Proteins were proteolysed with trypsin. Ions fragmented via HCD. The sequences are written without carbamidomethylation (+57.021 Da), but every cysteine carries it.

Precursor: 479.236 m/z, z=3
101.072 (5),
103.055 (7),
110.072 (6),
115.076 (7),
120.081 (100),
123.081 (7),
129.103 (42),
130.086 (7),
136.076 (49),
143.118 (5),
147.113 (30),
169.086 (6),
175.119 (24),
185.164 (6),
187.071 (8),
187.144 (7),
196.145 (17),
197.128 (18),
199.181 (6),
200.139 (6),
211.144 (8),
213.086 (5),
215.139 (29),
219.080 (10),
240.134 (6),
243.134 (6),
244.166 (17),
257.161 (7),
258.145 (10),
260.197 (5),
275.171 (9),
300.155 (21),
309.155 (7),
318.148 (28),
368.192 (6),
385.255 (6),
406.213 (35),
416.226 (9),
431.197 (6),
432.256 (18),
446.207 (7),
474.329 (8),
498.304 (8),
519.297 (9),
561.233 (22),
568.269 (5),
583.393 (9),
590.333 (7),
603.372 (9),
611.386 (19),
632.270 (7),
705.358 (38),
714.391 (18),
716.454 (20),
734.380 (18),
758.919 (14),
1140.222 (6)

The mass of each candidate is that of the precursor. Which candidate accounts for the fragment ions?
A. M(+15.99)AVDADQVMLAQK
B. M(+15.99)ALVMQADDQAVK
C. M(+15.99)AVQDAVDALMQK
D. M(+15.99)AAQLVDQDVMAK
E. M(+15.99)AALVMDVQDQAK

The peptide is M(+15.99)AVQDAVDALMQK (C).

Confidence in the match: firm, 99%
Peak assignments:
y1-H2O: 129.103
y6: 705.358
y3: 406.213
y1: 147.113
b3: 318.148
b5: 561.233
internal DAL: 300.155
y2-NH3: 258.145
b2: 219.080
y4: 519.297
y2: 275.171
b4: 446.207
y5: 590.333
y2-H2O: 257.161
y1-NH3: 130.086
b6: 632.270
internal DALM: 431.197
b6-CH4SO: 568.269
immonium Q: 101.072